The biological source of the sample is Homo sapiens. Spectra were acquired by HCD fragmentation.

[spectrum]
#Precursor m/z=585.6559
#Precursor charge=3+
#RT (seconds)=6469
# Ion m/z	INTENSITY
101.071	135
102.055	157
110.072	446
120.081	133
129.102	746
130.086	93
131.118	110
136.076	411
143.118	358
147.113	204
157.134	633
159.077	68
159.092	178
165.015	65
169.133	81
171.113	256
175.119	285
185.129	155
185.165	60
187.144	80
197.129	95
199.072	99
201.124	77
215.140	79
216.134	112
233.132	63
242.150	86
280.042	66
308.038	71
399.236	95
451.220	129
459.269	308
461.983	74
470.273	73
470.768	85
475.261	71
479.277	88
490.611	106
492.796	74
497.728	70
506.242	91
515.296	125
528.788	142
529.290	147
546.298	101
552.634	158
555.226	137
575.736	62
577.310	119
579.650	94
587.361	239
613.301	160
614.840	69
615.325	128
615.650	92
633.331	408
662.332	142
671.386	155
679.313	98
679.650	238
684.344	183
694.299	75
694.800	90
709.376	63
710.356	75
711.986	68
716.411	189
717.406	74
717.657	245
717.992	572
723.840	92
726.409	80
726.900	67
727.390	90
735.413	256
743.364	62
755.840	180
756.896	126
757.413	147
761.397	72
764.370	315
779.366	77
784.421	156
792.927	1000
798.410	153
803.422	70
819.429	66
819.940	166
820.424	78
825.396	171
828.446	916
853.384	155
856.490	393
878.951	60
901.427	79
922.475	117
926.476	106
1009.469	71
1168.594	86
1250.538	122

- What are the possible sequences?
  VADQLRDQLEKGNLR (99%)

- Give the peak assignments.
  175.12 = y(1); 459.27 = y(4); 587.36 = y(5); 716.41 = y(6); 479.28 = y(8)(2+); 614.84 = y(10)(2+); 671.39 = y(11)(2+); 735.41 = y(12)(2+); 490.61 = y(12)(3+); 792.93 = y(13)(2+); 828.45 = y(14)(2+); 552.63 = y(14)(3+); 171.11 = b(2); 798.41 = b(7); 926.48 = b(8); 1168.59 = b(10); 470.27 = y(8)-H2O(2+); 470.77 = y(8)-NH3(2+); 726.41 = y(12)-H2O(2+); 726.90 = y(12)-NH3(2+); 784.42 = y(13)-NH3(2+); 819.94 = y(14)-NH3(2+); 143.12 = a(2); 579.65 = parent-H2O(3+); 101.07 = immonium Q; 102.06 = immonium E